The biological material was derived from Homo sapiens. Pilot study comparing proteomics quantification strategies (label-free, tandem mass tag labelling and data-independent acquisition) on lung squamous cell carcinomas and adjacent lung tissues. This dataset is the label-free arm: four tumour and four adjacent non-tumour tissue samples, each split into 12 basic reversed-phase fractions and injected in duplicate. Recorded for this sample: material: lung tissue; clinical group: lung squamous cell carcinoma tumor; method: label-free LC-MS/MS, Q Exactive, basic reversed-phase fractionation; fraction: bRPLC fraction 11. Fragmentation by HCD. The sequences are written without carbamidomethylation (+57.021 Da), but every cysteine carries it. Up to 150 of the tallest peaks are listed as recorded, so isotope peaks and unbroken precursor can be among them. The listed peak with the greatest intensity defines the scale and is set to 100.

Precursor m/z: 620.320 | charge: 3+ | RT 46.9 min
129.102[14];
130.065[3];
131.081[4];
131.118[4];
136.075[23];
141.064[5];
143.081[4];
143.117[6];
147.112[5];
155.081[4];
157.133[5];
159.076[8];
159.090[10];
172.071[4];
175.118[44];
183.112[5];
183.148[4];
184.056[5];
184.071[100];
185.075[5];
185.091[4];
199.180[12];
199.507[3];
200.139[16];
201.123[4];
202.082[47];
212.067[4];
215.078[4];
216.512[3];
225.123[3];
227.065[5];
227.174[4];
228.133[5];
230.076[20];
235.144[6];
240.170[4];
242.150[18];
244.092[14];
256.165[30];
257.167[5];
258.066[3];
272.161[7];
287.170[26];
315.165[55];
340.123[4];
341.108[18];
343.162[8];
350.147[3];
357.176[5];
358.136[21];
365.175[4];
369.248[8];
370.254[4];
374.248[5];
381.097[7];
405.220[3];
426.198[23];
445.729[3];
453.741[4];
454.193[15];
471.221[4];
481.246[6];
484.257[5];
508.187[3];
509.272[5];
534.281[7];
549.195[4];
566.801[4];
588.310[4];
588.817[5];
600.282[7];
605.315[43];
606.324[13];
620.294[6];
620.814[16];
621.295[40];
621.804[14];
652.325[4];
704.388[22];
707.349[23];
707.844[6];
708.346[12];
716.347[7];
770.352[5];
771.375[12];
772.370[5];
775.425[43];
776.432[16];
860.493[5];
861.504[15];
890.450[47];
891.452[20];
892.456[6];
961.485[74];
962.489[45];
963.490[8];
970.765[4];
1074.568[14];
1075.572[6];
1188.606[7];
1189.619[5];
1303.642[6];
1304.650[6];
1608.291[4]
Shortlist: {"[+43.0058]-SALLQDNIADAVACAKR": "99%"}
Modifications: carbamylation on the N-terminus; Formula: C76H131N25O27S; Explained intensity: 64%; Species: Homo sapiens
Ion assignments: y1 at 175.118, y3 at 374.248, y4 at 534.281, y5 at 605.315, y6 at 704.388, y7 at 775.425, y8 at 890.450, y8^2 at 445.729, y9 at 961.485, y9^2 at 481.246, y10 at 1074.568, y11 at 1188.606, y12 at 1303.642, y12^2 at 652.325, y13^2 at 716.347, b2 at 202.082, b3 at 315.165, y13-H2O^2 at 707.349, b2-H2O at 184.071, a3 at 287.170, int LL-CO at 199.180, int AK at 200.139, int LL at 227.174, int NI at 228.133, int DN at 230.076, int LQ at 242.150, int QD at 244.092, int DNI at 343.162, int LQD at 357.176, int QDN at 358.136, int LQDN at 471.221, b2-H2O M+1 at 185.075, y5 M+1 at 606.324, y7 M+1 at 776.432, y8 M+1 at 891.452, y8 M+2 at 892.456, y9 M+1 at 962.489, y9 M+2 at 963.490, y10 M+1 at 1075.572, y11 M+1 at 1189.619, y12 M+1 at 1304.650